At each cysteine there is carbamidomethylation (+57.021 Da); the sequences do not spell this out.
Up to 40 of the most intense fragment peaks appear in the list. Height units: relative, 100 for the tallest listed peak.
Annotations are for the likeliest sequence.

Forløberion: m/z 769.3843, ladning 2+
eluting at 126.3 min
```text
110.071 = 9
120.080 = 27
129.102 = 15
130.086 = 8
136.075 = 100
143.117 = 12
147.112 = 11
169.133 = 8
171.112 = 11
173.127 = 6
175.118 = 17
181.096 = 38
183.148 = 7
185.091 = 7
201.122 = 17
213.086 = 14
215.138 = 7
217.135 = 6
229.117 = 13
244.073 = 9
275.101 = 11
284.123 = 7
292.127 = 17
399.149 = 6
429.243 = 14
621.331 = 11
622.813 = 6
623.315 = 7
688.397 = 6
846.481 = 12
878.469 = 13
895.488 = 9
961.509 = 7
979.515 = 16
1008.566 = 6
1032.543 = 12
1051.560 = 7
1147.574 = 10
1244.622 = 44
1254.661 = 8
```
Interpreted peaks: 120.08 [imm(F)], 129.10 [y1-H2O], 130.09 [y1-NH3], 147.11 [y1], 201.12 [y2-NH3], 878.47 [y8-NH3], 895.49 [y8], 1008.57 [y9]
ID: GDEEVITTLQSFAK
Confidence: 0.60
Other contenders: something unlisted [0.40]
Precursor neutral mass: 1536.754 Da

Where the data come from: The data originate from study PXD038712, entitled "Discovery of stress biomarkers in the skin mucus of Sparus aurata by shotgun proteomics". The sample under study is from Sparus aurata. Sample conditions: material: skin mucus; treatment: hypoxia. The peptides come from proteins digested with trypsin. Mass spectrometer used: Q Exactive.